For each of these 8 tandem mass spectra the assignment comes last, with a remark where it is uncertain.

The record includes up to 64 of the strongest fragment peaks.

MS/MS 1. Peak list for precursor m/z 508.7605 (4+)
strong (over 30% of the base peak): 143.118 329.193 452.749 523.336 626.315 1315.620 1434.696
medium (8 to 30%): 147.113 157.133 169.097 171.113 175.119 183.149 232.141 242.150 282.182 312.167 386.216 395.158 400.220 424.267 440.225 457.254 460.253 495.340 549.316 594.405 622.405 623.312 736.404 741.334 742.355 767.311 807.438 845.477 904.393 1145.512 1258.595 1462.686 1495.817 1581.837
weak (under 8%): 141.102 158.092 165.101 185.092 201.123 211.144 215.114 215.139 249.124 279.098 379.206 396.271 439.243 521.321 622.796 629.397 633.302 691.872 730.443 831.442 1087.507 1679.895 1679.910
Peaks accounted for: a2 143.118; y1-NH3 158.092; y3++ 165.101; b2 171.113; y1 175.119; y2-NH3 215.114; y2 232.141; y3-NH3 312.167; y3 329.193; y4-H2O 439.243; y4-NH3 440.225; y4 457.254; a5 521.321; b5 549.316; y12++ 742.355; int(PSH[Carbamidomethyl]C[Carbamidomethyl]LD) 767.311; b9 1087.507; b11 1315.620; a12 1434.696; b12 1462.686
Rank 1: AVIQHPSH[Carbamidomethyl]C[Carbamidomethyl]LDFLQPGR
Est. probability: 60%
Other possibilities: AVIQHPSHC[Carbamidomethyl]LD[Carbamidomethyl]FLQPGR 5%; other 35%
Too few site-determining ions to place the modification firmly.

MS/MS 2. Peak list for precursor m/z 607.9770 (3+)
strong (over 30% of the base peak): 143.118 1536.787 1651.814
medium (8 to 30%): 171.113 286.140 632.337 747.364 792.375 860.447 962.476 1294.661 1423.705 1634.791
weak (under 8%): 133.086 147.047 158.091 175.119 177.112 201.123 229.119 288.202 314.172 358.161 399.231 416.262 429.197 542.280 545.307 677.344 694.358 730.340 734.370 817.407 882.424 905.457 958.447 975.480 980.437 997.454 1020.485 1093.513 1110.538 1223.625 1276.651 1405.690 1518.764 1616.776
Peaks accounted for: -
Rank 1: no peptide assigned

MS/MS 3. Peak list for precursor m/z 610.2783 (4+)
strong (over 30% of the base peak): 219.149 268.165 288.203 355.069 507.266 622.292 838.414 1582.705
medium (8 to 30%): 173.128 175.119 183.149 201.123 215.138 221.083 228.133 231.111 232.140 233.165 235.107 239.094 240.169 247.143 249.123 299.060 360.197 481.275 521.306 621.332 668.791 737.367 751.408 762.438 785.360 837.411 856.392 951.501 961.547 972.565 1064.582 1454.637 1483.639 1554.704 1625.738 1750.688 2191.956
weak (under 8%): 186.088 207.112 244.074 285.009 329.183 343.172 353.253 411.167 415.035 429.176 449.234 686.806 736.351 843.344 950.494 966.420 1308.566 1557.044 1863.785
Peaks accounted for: y1 175.119; a2 219.149; y2 232.140; b2 247.143; int(LNT) 329.183; y3-NH3 343.172; y3 360.197; y4 507.266; y5 622.292; y6 785.360; y7 856.392; b13 1454.637; a14 1554.704; b14 1582.705; y15 1750.688; y16 1863.785; y19 2191.956
Rank 1: VFLNTIVEGEEQGQAYDFQGR and a calcium ion in place of two protons (+37.947 Da), position not fixed by the fragments
Est. probability: 90%

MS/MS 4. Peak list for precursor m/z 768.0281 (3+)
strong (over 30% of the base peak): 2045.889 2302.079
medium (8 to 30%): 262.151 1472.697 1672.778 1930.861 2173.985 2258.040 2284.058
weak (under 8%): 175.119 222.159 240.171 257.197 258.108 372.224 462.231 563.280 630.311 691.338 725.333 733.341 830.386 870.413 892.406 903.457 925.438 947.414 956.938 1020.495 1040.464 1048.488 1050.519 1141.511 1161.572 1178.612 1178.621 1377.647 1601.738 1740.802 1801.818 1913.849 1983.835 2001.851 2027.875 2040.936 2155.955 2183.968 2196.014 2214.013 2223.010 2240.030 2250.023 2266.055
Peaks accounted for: -
Rank 1: no peptide assigned

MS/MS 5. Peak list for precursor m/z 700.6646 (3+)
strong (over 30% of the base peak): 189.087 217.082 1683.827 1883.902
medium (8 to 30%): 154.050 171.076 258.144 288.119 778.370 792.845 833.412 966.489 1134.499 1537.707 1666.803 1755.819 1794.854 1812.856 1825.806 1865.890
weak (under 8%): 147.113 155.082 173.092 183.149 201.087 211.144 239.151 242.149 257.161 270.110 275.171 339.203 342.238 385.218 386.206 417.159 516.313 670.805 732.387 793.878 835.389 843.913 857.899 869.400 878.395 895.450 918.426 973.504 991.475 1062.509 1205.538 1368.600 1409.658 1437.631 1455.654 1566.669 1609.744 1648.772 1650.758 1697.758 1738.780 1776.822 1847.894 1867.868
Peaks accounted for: -
Rank 1: no reliable match

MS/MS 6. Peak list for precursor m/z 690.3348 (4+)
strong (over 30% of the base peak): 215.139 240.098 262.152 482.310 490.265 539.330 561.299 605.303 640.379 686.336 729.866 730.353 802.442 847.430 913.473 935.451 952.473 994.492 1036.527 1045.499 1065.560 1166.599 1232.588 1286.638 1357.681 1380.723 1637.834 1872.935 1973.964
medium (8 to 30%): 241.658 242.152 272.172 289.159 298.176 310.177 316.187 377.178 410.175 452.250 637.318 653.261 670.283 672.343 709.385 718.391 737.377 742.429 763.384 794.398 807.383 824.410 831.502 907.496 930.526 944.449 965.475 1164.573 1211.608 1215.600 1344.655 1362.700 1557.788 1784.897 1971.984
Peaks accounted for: b2-NH3 240.098; y4++ 241.658; y2 272.172; y4 482.310; y5 539.330; y6 640.379; b6-H2O 670.283; y14++ 737.377; y9 935.451; y12 1232.588; y18 1971.984
Rank 1: QQESNTVTSFYLKPAEGDTTGPLPR and a sodium ion in place of a proton (+21.982 Da), position not fixed by the fragments
Est. probability: 40%
Other possibilities: other 60%

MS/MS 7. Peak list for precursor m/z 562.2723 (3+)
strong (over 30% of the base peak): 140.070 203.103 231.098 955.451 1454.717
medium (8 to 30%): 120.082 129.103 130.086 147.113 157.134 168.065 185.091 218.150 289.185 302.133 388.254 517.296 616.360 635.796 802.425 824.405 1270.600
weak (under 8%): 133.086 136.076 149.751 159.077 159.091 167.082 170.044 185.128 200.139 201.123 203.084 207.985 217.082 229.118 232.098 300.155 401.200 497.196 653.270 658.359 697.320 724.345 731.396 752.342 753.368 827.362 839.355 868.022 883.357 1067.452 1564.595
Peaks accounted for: y1-H2O 129.103; y1-NH3 130.086; y1 147.113; int(AI-CO) 157.134; int(AI) 185.128; y2-H2O 200.139; y2-NH3 201.123; int(MA) 203.084; a2 203.103; int(DT) 217.082; y2 218.150; int(ID) 229.118; b2 231.098; y3 289.185; int(AID) 300.155; b3 302.133; y4 388.254; int(AIDT) 401.200; y5 517.296; y6 616.360; y12++ 635.796; y7 753.368; y8 824.405; y9 955.451; y12 1270.600; y14 1454.717
Rank 1: TEAIDTVMADVEVAAK and a sodium ion in place of a proton (+21.982 Da), position not fixed by the fragments
Est. probability: 90%
Species: Verticillium dahliae

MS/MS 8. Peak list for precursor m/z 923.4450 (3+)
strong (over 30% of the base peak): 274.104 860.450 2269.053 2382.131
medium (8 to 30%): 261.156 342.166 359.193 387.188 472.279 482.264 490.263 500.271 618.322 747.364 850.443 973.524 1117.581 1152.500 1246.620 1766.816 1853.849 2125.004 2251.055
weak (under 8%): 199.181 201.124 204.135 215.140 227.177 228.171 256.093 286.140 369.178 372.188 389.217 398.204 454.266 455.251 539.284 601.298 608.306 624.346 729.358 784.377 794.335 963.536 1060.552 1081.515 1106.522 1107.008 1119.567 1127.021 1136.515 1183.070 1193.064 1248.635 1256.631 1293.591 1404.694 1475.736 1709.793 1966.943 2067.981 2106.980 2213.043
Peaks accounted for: int(LL-CO) 199.181; int(IS) 201.124; y2 204.135; int(TI) 215.140; int(LL) 227.177; b3-H2O 256.093; y3 261.156; b3 274.104; int(GDL) 286.140; a4 359.193; b4-H2O 369.178; y4-NH3 372.188; b4 387.188; y4 389.217; a5 472.279; b5-H2O 482.264; y5 490.263; b5 500.271; b6-H2O 539.284; y6-NH3 601.298; y6 618.322; y7-H2O 729.358; y7 747.364; b9-H2O 784.377; y8 860.450; y9 973.524; y10 1060.552; y23++ 1106.522; y11 1117.581; y25-NH3++ 1183.070; y12 1246.620; b14 1293.591; y14 1404.694; y15 1475.736; y17 1709.793; y18 1766.816; y19 1853.849; y20 1966.943; y21 2067.981; y22-H2O 2106.980; y22 2125.004; y24-H2O 2251.055; y24 2269.053; y25 2382.131
Rank 1: TGDLLGSGTISGPDAGTEGSILEQTQGGK, carrying a sodium ion in place of a proton (+21.982 Da) at an undetermined site
Est. probability: 90%

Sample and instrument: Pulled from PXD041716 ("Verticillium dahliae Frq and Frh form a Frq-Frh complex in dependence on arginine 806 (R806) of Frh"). The sample was taken from Verticillium dahliae JR2. The peptides come from proteins digested with trypsin. MS used: Q Exactive HF. Where isotope peaks gave a fragment's charge, it was converted to its singly charged m/z.